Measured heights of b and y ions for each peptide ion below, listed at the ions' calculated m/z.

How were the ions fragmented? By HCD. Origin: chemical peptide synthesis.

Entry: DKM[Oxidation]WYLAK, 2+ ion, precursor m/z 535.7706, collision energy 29
147.11 70 y1
218.15 73 y2
244.13 60 b2
331.23 35 y3
370.66 3 b5^2+
391.16 16 b3
414.21 4 y6^2+
427.20 1 b6^2+
478.26 73 y7^2+
494.30 33 y4
577.24 10 b4
680.38 80 y5
740.31 19 b5
827.41 100 y6
853.39 17 b6
924.43 15 b7

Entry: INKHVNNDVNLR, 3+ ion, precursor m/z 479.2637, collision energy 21
402.25 17 y3
468.24 33 b8^2+
501.31 33 y4
604.83 50 y10^2+
661.85 100 y11^2+

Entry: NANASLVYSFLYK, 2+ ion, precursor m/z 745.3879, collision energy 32
147.11 13 y1
186.09 100 b2
300.13 42 b3
310.18 33 y2
371.17 32 b4
423.26 21 y3
458.20 6 b5
570.33 21 y4
571.28 2 b6
657.36 31 y5
670.35 2 b7
820.42 71 y6
919.49 68 y7
1032.58 35 y8
1119.61 60 y9
1190.65 32 y10
1304.69 29 y11

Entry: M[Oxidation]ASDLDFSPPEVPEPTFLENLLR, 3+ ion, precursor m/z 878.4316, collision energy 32
175.12 12 y1
219.08 8 b2
515.33 11 y4
551.82 48 y9^2+
644.37 19 y5
664.86 13 y11^2+
757.46 17 y6
875.97 16 y15^2+
883.35 12 b8
904.53 25 y7
1005.57 15 y8
1102.63 89 y9
1206.50 6 b11
1231.67 10 y10
1305.57 6 b12
1328.72 100 y11
1427.79 7 y12

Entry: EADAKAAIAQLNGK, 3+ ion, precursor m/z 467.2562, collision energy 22
201.09 4 b2
204.13 5 y2
216.13 1 y4^2+
280.16 10 y5^2+
315.68 32 y6^2+
318.18 16 y3
372.22 9 y7^2+
385.71 1 b8^2+
431.26 52 y4
507.31 6 y10^2+
542.83 9 y11^2+
559.32 64 y5
600.34 39 y12^2+
630.36 100 y6
635.86 9 y13^2+
657.32 9 b7
743.44 10 y7
770.40 5 b8
814.48 2 y8
885.52 2 y9

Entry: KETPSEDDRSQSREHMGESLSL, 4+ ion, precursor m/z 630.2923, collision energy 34
110.07 10 Imm-H
132.10 78 y1
219.13 100 y2
258.14 15 b2
359.19 19 b3
594.94 8 b15^3+
638.62 6 b16^3+
657.63 3 b17^3+
672.32 1 b6
700.64 19 b18^3+
720.66 3 y19^3+
729.65 34 b19^3+
767.35 8 b20^3+
787.35 12 b7
797.36 2 y21^3+
823.37 2 b14^2+
891.90 3 b15^2+
957.42 16 b16^2+
985.93 3 b17^2+
1050.46 3 b18^2+
1080.48 2 y19^2+
1093.97 2 b19^2+

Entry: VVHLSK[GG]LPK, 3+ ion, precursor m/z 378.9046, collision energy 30
147.11 25 y1
199.14 9 b2
244.17 100 y2
336.20 43 b3
357.25 15 y3
446.27 8 b7^2+
449.29 13 b4
468.78 31 y7^2+
518.32 11 y8^2+
536.32 9 b5
599.39 3 y4
686.42 19 y5
778.46 2 b6
799.50 22 y6
891.54 1 b7

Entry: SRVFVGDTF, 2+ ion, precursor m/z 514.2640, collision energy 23
166.09 78 y1
244.14 4 b2
267.13 39 y2
343.21 4 b3
381.20 6 b7^2+
382.16 1 y3
431.72 40 b8^2+
439.18 5 y4
490.28 17 b4
538.25 6 y5
589.35 53 b5
646.37 14 b6
685.32 2 y6
761.39 71 b7
784.39 3 y7
862.44 100 b8

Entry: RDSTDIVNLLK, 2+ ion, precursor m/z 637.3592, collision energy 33
147.11 38 y1
260.20 26 y2
272.14 4 b2
344.67 4 b6^2+
373.28 6 y3
394.20 17 b7^2+
451.22 12 b8^2+
487.32 7 y4
507.76 7 b9^2+
575.24 35 b5
586.39 3 y5
688.33 52 b6
699.48 5 y6
787.39 43 b7
901.44 100 b8
1002.58 2 y9
1014.52 58 b9
1127.61 24 b10

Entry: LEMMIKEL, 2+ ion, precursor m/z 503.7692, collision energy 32
132.10 11 y1
243.13 100 b2
261.14 2 y2
374.17 14 b3
389.24 66 y3
505.21 8 b4
746.39 5 b6
764.40 32 y6
875.44 8 b7
893.45 11 y7

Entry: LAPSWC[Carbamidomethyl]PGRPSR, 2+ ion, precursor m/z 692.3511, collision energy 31
175.12 10 y1
185.13 4 b2
335.19 2 y6^2+
359.20 12 y3
415.21 2 y7^2+
508.25 5 y8^2+
551.76 1 y9^2+
555.29 1 b5
572.33 1 y5
600.29 100 y10^2+
635.81 19 y11^2+
669.38 9 y6
715.32 2 b6
812.38 9 b7
829.41 4 y7
1015.49 2 y8
1025.50 5 b9
1102.52 3 y9
1199.57 4 y10
1209.58 3 b11

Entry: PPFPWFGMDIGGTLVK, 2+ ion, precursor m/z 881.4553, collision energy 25
147.11 47 y1
195.11 8 b2
246.18 46 y2
342.18 100 b3
359.27 18 y3
574.36 19 y6
687.44 100 y7
710.87 56 y13^2+
772.38 29 b6
784.40 91 y14^2+
832.93 56 y15^2+
960.44 7 b8
990.53 32 y10
1075.47 99 b9
1137.60 23 y11
1188.55 19 b10
1245.58 9 b11
1323.68 8 y12
1403.65 20 b13
1420.73 75 y13
1516.73 28 b14
1567.80 8 y14
1615.80 18 b15

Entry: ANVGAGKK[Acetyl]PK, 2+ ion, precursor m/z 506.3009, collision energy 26
147.11 6 y1
186.09 71 b2
244.17 26 y2
285.16 20 b3
364.23 26 y7^2+
413.76 57 y8^2+
414.27 30 y3
470.78 10 y9^2+
599.39 25 y5
727.45 100 y7
768.44 19 b8
826.51 12 y8

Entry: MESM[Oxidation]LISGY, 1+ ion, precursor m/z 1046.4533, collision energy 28
182.08 2 y1
261.09 7 b2
326.13 6 y3
348.12 8 b3
439.22 3 y4
495.16 50 b4
552.30 7 y5
608.24 100 b5
699.34 3 y6
721.33 37 b6
786.37 4 y7
808.36 12 b7
865.38 7 b8